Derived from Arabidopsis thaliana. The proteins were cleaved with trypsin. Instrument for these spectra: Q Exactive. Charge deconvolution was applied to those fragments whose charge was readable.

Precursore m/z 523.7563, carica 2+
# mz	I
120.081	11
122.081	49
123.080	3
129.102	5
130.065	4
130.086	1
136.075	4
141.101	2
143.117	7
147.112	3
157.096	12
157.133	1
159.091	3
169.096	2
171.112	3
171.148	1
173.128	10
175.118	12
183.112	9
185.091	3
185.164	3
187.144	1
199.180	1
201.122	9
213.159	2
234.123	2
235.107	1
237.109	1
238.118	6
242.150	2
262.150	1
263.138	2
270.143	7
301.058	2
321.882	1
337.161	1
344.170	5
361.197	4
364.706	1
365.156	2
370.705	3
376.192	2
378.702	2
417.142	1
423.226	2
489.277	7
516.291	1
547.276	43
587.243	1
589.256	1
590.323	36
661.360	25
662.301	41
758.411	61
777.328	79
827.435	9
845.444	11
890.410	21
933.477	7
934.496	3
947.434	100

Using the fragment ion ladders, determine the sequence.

The 2+ precursor at m/z 523.7563 corresponds to a neutral mass of 1045.498 Da.

Reading from the C-terminal end, the y series starts at water plus a proton (19.018):
y1 175.118: +156.100 = R
y2 361.197: +186.079 = W
y3 547.276: +186.079 = W
y4 662.301: +115.025 = D
y5 777.328: +115.027 = D
y6 890.410: +113.082 = L/I
y7 947.434: +57.024 = G
The last y ion falls 99.07 short of MH+, which corresponds to V

So the match is VGIDDWWR, and its mass works out to 1045.498 Da. The masses do not tell L from I, so that choice is not read from the ladders.

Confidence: 99%
Assignments:
| m/z | ion |
|---|---|
| 129.102 | a2 |
| 143.117 | GI-CO internal |
| 157.096 | b2 |
| 159.091 | Imm-W |
| 171.112 | GI internal |
| 175.118 | y1 |
| 344.170 | y2-NH3 |
| 361.197 | y2 |
| 417.142 | DDW internal |
| 547.276 | y3 |
| 662.301 | y4 |
| 777.328 | y5 |
| 890.410 | y6 |
| 947.434 | y7 |